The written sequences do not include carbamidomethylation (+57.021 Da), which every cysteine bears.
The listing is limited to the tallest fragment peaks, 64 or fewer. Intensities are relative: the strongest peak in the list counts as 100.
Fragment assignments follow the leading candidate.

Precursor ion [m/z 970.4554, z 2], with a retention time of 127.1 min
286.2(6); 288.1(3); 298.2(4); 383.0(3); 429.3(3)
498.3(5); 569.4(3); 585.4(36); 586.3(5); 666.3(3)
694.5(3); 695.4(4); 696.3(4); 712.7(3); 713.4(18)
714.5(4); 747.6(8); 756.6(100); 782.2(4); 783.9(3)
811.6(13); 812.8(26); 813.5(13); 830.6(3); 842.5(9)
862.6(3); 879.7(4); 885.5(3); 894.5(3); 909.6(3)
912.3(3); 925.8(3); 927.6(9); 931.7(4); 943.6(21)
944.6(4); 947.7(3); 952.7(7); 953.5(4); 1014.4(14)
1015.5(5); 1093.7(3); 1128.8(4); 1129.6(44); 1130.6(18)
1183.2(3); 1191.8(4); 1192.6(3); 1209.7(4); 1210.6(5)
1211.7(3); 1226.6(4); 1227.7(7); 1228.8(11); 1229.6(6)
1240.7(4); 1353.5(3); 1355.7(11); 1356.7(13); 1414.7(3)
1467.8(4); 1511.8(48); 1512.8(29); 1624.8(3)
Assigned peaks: 286.2 [y2], 585.4 [y5], 713.4 [y6], 842.5 [y7], 943.6 [y8], 1014.4 [y9], 1129.6 [y10], 1228.8 [y11], 1414.7 [y12], 1511.8 [y13], 756.6 [y13^2], 812.8 [y14^2], 429.3 [b3], 811.6 [b6], 1227.7 [b10], 1355.7 [b11], 298.2 [b2-H2O], 694.5 [b5-H2O], 1209.7 [b10-H2O], 498.3 [a4], 586.3 [y5 iso1], 714.5 [y6 iso1], 944.6 [y8 iso1], 1015.5 [y9 iso1], 1130.6 [y10 iso1], 1229.6 [y11 iso1], 1512.8 [y13 iso1]
Assignment: EWLPWVDATEQPSDTR(+10.01)
ID confidence: high
Other candidates: none
PTMs: a heavy SILAC label on R16; Chemical formula: C80[13C]6H124N18[15N]4O29; Calculated mass: 1938.8987 Da; Intensity explained: 74%; Backbone bonds with an ion: 11 of 15; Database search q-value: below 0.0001

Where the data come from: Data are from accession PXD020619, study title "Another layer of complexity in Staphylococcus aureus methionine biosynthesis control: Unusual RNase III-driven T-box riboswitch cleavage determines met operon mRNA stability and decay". Origin (species): Staphylococcus aureus subsp. aureus str. Newman. Protein digestion was performed with trypsin. Fragmentation used: CID. Low-resolution MS/MS; allow 0.5 m/z on fragment masses.